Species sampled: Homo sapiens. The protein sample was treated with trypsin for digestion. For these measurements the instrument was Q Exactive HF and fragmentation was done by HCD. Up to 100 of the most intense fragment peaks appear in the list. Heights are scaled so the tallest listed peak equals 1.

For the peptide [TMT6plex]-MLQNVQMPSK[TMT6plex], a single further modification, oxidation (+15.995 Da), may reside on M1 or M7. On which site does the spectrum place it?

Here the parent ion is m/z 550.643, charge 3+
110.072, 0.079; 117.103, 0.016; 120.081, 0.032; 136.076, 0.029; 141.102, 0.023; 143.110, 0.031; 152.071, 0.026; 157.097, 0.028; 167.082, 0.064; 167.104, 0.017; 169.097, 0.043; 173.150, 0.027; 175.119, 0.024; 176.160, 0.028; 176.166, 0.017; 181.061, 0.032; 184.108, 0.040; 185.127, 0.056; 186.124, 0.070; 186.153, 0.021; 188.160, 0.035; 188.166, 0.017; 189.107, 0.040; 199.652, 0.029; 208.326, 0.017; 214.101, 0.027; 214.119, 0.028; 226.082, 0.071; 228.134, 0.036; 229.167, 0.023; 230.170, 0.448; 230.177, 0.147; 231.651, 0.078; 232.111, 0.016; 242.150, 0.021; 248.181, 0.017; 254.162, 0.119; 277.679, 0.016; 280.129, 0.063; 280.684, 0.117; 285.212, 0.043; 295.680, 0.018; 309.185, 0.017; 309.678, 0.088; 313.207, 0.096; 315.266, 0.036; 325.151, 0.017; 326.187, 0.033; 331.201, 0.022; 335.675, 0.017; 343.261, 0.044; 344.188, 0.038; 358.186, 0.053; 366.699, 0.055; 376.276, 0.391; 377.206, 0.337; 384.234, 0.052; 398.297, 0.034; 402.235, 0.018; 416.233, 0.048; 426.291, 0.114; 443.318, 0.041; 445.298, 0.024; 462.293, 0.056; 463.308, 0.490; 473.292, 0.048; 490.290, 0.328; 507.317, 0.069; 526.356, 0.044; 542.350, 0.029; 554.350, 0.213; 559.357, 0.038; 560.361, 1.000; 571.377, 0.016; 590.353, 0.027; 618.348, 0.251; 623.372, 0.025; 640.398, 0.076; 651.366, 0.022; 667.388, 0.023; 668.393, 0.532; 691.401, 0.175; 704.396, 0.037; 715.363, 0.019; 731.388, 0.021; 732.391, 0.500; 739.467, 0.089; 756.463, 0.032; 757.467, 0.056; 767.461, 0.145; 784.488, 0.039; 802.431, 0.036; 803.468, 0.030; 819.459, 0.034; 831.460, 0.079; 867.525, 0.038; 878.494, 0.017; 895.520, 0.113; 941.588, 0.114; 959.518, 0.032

M1 is the site: [TMT6plex]-M[Oxidation]LQNVQMPSK[TMT6plex]. When tested against b1 at 377.206, b2 at 490.290 and b4 at 732.391, the placement at M1 holds and the placement at M7 does not.

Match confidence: confident
Assignments:
m/z 186.124: int(NV-CO)
m/z 214.119: int(NV)
m/z 228.134: int(VQ)
m/z 230.170: intact tag
m/z 242.150: int(LQ)
m/z 280.684: y3(2+)
m/z 376.276: y1
m/z 377.206: b1
m/z 426.291: b2-CH4SO
m/z 445.298: y2-H2O
m/z 462.293: a2
m/z 463.308: y2
m/z 490.290: b2
m/z 542.350: y3-H2O
m/z 554.350: b3-CH4SO
m/z 560.361: y3
m/z 590.353: a3
m/z 618.348: b3
m/z 668.393: b4-CH4SO
m/z 691.401: y4
m/z 704.396: a4
m/z 715.363: b4-NH3
m/z 732.391: b4
m/z 767.461: b5-CH4SO
m/z 802.431: y5-NH3
m/z 803.468: a5
m/z 819.459: y5
m/z 831.460: b5
m/z 895.520: b6-CH4SO
m/z 959.518: b6